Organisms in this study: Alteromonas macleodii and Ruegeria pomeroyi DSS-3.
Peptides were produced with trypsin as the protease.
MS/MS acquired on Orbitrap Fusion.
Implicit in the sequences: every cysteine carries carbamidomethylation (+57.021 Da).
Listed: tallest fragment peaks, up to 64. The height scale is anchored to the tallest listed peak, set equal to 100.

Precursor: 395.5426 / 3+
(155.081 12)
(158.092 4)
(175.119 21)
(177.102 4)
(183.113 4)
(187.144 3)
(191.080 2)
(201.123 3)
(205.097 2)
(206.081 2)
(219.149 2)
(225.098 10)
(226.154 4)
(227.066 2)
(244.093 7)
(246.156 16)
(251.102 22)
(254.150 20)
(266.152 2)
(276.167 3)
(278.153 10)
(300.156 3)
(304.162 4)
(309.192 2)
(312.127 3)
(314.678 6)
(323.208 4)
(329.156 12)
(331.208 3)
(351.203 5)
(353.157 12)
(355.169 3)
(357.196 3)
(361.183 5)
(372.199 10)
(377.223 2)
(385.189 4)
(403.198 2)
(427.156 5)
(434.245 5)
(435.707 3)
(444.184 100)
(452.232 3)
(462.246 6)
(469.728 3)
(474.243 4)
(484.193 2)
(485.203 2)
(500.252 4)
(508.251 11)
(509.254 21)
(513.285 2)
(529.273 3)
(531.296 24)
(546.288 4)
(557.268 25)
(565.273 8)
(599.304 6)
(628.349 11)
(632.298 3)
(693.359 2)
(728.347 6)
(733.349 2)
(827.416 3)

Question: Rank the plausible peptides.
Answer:
  RGDDLPPGVMK: 0.99

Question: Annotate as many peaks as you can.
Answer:
| m/z | ion |
|---|---|
| 278.153 | y2 |
| 377.223 | y3 |
| 434.245 | y4 |
| 531.296 | y5 |
| 266.152 | y5 2+ |
| 628.349 | y6 |
| 314.678 | y6 2+ |
| 329.156 | b3 |
| 444.184 | b4 |
| 557.268 | b5 |
| 312.127 | b3-NH3 |
| 427.156 | b4-NH3 |
| 529.273 | a5 |
| 155.081 | int(PG) |
| 254.150 | int(PGV) |
| 351.203 | int(PPGV) |
| 385.189 | int(PGVM) |

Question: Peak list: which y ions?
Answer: y2, y3, y4, y5 and y6.